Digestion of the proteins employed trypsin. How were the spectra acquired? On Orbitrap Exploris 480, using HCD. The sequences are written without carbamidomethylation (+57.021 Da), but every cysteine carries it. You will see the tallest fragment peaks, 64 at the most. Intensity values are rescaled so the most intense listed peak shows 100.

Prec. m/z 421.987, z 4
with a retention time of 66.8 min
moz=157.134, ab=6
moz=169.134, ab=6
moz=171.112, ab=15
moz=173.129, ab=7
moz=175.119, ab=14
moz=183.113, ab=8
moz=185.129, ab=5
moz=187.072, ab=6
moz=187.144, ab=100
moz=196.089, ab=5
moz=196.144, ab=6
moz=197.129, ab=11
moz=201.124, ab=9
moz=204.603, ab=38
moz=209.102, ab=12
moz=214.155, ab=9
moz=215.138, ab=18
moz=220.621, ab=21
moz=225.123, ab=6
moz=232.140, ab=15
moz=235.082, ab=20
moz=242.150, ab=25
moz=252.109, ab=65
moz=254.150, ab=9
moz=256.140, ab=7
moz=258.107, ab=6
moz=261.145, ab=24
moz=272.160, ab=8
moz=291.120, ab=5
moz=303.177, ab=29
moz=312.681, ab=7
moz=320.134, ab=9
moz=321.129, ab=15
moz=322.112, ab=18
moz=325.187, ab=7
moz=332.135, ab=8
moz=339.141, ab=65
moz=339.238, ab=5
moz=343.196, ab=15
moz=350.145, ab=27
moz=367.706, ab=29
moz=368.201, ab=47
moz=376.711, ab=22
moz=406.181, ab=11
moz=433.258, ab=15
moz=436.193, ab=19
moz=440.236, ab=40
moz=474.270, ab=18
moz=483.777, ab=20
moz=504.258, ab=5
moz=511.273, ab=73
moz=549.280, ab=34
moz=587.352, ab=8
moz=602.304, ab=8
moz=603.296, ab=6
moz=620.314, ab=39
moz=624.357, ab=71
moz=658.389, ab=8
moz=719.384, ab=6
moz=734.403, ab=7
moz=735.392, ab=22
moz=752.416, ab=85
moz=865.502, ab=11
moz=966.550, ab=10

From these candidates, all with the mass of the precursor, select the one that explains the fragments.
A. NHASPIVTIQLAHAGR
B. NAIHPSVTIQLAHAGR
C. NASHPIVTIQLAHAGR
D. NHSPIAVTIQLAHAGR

Answer: D (NHSPIAVTIQLAHAGR).

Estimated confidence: very high
Peak annotations: 187.144 [int TI-CO]; 752.416 [y7]; 511.273 [y5]; 624.357 [y6]; 252.109 [b2]; 339.141 [b3]; 368.201 [y7-NH3++]; 440.236 [y4]; 620.314 [b6]; 549.280 [b5]; 303.177 [y3]; 242.150 [int IQ]; 376.711 [y7++]; 735.392 [y7-NH3]; 220.621 [y4++]; 235.082 [b2-NH3]; 483.777 [y9++]; 436.193 [b4]; 322.112 [b3-NH3]; 215.138 [int TI]; 343.196 [int TIQ]; 171.112 [int AV]; 232.140 [y2]; 321.129 [b3-H2O]; 433.258 [y8++]; 175.119 [y1]; 209.102 [int AH]; 197.129 [int TI-H2O]; 865.502 [y8]; 966.550 [y9]; 214.155 [int IQ-CO]; 201.124 [int VT]; 254.150 [int AVT-H2O]; 602.304 [b6-H2O]; 272.160 [int AVT]; 183.113 [int VT-H2O]; 256.140 [y5++]; 312.681 [y6++]; 173.129 [int VT-CO]; 325.187 [int TIQ-H2O]; 157.134 [int IA-CO]; 719.384 [b7]; 185.129 [int IA]